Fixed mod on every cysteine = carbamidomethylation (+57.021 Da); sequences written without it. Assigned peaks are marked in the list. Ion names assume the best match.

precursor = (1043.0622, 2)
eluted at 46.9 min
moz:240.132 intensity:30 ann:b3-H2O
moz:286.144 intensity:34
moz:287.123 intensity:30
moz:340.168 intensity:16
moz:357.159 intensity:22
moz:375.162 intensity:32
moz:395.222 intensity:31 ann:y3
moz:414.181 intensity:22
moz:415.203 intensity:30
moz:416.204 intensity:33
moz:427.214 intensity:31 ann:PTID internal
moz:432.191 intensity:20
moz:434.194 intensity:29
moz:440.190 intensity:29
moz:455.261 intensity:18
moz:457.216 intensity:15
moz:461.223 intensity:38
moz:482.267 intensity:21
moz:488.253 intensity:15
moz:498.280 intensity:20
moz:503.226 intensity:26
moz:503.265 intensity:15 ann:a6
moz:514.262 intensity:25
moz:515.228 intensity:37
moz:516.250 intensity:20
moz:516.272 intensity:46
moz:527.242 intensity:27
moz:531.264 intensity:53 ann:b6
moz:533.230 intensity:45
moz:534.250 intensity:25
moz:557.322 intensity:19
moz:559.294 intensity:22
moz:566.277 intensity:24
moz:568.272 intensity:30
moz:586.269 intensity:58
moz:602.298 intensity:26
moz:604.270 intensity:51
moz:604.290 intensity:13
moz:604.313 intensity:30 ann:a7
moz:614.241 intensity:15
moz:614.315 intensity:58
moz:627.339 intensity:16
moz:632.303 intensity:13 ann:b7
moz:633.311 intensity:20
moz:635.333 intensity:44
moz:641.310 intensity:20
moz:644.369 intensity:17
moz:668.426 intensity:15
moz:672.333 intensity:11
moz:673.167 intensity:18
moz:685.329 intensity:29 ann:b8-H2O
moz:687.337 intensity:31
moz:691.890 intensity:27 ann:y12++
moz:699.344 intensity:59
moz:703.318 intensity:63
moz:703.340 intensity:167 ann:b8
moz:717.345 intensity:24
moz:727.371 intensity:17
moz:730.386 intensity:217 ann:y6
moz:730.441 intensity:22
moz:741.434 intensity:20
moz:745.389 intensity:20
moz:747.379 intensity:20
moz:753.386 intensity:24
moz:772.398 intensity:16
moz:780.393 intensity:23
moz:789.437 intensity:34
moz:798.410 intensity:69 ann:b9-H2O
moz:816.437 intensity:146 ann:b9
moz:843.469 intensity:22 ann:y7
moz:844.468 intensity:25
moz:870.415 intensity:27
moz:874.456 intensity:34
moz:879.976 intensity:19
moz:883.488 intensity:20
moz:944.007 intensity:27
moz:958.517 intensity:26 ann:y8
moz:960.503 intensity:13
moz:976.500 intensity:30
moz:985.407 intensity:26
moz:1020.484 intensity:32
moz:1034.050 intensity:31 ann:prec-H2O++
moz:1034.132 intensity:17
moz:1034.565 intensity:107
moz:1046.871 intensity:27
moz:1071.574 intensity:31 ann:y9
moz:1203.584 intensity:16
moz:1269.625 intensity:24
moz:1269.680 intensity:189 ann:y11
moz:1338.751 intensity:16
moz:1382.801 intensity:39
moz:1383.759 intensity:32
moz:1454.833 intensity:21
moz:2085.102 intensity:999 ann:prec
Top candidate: VTGAMATALPTIDIPHTTFK
Match probability: 90%
Elemental formula: C94H153N23O28S | Theoretical neutral mass: 2084.0976 Da | Mass error: +5.9 ppm | Share of listed intensity explained: 51% | Cleavages seen: 9 of 19 | Species: Caulobacter vibrioides | Precursor neutral mass: 2084.110 Da

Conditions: Organism of origin: Caulobacter vibrioides NA1000. Periplasmic/OM extraction with Zwittergent, FASP digestion with trypsin or trypsin/Glu-C, nanoElute C18 column, timsTOF Pro PASEF, Mascot search. Recorded for this sample: strain: NA1000; medium: PYE. Proteolytic enzyme: trypsin. Data were collected on timsTOF Pro.